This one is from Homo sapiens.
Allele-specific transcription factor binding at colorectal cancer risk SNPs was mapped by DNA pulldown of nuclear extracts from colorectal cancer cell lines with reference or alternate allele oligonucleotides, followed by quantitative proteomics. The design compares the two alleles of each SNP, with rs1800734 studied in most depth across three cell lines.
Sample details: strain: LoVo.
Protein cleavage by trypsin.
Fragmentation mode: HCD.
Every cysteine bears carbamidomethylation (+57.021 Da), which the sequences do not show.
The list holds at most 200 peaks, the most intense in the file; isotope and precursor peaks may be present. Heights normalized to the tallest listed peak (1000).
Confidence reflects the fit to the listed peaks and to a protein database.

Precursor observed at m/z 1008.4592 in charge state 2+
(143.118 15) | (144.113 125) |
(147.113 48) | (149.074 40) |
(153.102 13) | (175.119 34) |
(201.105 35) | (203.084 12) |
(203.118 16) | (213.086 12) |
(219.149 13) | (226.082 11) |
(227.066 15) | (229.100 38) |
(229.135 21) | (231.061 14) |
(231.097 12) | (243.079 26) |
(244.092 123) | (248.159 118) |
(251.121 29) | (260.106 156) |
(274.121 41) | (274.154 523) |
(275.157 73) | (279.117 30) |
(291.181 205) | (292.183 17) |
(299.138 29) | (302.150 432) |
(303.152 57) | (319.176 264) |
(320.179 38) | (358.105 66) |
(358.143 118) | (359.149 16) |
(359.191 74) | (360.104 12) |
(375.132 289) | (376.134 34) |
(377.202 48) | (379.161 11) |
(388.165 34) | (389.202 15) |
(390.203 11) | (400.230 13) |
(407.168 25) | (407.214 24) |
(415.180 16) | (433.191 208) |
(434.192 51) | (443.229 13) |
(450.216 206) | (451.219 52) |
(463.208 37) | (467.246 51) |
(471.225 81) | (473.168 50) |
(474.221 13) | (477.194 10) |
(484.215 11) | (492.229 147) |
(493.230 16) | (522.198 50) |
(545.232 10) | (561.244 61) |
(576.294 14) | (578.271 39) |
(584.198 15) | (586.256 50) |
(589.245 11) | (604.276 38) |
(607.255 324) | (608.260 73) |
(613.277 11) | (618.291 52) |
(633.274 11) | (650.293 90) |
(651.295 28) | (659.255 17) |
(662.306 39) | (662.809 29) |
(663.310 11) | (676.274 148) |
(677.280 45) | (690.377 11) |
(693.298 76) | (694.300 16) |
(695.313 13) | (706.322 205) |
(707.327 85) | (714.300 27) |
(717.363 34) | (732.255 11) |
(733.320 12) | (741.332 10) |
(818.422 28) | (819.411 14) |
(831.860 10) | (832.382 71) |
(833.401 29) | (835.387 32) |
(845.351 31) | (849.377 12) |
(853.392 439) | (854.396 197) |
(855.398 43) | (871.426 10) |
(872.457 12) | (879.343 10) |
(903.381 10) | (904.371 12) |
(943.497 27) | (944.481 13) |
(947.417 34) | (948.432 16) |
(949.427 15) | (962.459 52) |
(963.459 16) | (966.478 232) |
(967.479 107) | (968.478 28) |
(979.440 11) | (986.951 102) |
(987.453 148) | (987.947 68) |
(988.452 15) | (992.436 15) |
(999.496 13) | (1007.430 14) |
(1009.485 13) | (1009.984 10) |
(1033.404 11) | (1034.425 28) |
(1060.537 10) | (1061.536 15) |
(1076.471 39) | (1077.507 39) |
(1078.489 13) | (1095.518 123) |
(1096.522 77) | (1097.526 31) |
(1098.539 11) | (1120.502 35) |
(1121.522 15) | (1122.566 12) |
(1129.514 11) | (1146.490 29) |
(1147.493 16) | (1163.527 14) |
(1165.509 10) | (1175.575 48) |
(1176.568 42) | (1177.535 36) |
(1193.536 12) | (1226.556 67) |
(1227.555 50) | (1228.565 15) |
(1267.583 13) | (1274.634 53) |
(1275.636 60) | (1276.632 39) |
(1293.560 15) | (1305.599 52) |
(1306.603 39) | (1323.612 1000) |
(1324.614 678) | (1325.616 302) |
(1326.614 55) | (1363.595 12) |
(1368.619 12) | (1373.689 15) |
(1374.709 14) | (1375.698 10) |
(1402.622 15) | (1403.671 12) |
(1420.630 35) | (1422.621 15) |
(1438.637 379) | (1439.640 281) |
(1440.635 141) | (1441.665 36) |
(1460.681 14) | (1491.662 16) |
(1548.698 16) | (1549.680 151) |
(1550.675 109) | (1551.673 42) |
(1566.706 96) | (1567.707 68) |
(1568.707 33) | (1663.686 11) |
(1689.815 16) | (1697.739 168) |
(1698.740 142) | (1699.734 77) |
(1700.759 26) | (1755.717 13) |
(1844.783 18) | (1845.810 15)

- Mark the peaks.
  147.113 y1 +K, 248.159 y2 +T, 377.202 y3 +E, 492.229 y4 +D, 607.255 y5 +D, 706.322 y6 +V, 853.392 y7 +F, 966.478 y8 +I, 1095.518 y9 +E, 1226.556 y10 +M, 1323.612 y11 +P, 662.306 y11^2, 1438.637 y12 +D, 1566.706 y13 +Q, 1697.739 y14 +M, 849.377 y14^2, 319.176 b2 +[Carbamyl]-KF, 450.216 b3 +M, 578.271 b4 +Q, 693.298 b5 +D, 1163.527 b9, 359.191 y3-18, 474.221 y4-18, 589.245 y5-18, 835.387 y7-18, 1077.507 y9-18, 1078.489 y9-17, 1305.599 y11-18, 1420.630 y12-18, 1548.698 y13-18, 1549.680 y13-17, 302.150 b2-17, 433.191 b3-17, 561.244 b4-17, 676.274 b5-17, 903.381 b7-18, 904.371 b7-17, 1033.404 b8-17, 1146.490 b9-17, 1293.560 b10-17, 144.113 a1, 291.181 a2, 201.105 internal PM-28, 213.086 internal DP, 229.100 internal PM, 231.061 internal DD, 231.097 internal ET, 244.092 internal QD, 251.121 internal FM-28, 260.106 internal MQ, 279.117 internal FM, 358.143 internal PME, 360.104 internal DDE, 375.132 internal MQD, 390.203 internal EIF, 471.225 internal PMEI, 473.168 internal DPME, 477.194 internal FVDD, 522.198 internal FMQD, 618.291 internal PMEIF, 717.363 internal PMEIFV, 292.183 a2 isotope, 303.152 b2-17 isotope, 320.179 b2 isotope, 359.149 internal PME isotope, 376.134 internal MQD isotope, 434.192 b3-17 isotope, 451.219 b3 isotope, 493.230 y4 isotope, 608.260 y5 isotope, 662.809 y11^2 isotope, 663.310 y11^2 2nd isotope, 677.280 b5-17 isotope, 694.300 b5 isotope, 707.327 y6 isotope, 854.396 y7 isotope, 855.398 y7 2nd isotope, 967.479 y8 isotope, 968.478 y8 2nd isotope, 1096.522 y9 isotope, 1097.526 y9 2nd isotope, 1147.493 b9-17 isotope, 1227.555 y10 isotope, 1228.565 y10 2nd isotope, 1306.603 y11-18 isotope, 1324.614 y11 isotope, 1325.616 y11 2nd isotope, 1326.614 y11 3rd isotope, 1439.640 y12 isotope, 1440.635 y12 2nd isotope, 1550.675 y13-17 isotope, 1551.673 y13-17 2nd isotope, 1567.707 y13 isotope, 1568.707 y13 2nd isotope, 1698.740 y14 isotope, 1699.734 y14 2nd isotope

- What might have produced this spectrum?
  [Carbamyl]-KFMQDPMEIFVDDETK
Estimated confidence: very likely, 95%
Other contenders: K[Carbamyl]FMQDPMEIFVDDETK (long shot, 5%)
Positional isomers that this scan does not fully resolve.

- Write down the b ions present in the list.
  b2, b3, b4, b5 and b9.